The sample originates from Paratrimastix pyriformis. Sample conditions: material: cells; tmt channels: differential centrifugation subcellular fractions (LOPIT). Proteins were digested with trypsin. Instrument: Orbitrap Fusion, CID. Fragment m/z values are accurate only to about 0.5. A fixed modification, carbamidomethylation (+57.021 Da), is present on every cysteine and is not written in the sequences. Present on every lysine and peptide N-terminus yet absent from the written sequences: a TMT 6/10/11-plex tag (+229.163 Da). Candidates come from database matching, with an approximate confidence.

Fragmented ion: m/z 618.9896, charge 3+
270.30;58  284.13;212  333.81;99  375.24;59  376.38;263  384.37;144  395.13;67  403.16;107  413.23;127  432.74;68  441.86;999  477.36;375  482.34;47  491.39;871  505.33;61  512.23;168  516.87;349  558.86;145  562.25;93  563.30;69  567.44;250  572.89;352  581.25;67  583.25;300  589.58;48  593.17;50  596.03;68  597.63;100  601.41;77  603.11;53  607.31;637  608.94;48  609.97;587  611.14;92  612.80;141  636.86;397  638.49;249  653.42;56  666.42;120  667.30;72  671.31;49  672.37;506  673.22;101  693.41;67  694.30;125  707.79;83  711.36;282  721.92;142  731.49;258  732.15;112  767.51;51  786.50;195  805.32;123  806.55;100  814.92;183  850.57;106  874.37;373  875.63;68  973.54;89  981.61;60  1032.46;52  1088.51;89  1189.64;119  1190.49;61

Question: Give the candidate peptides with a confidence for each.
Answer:
1. ISHVTDVYQAVEGAH: 0.99

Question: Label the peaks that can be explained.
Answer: 284.13: y3; 413.23: y4; 512.23: y5; 583.25: y6; 711.36: y7; 874.37: y8; 973.54: y9; 1088.51: y10; 1189.64: y11; 567.44: b3; 666.42: b4; 333.81: b4 2+; 767.51: b5; 384.37: b5 2+; 441.86: b6 2+; 981.61: b7; 491.39: b7 2+; 572.89: b8 2+; 636.86: b9 2+; 672.37: b10 2+; 721.92: b11 2+; 786.50: b12 2+; 814.92: b13 2+; 850.57: b14 2+; 395.13: y4-H2O; 693.41: y7-H2O; 694.30: y7-NH3; 482.34: b7-H2O 2+; 1190.49: y11 isotope

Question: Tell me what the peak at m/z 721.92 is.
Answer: Peak m/z 721.92 -> b11 2+: the first 11 residues (ISHVTDVYQAV), charge 2+.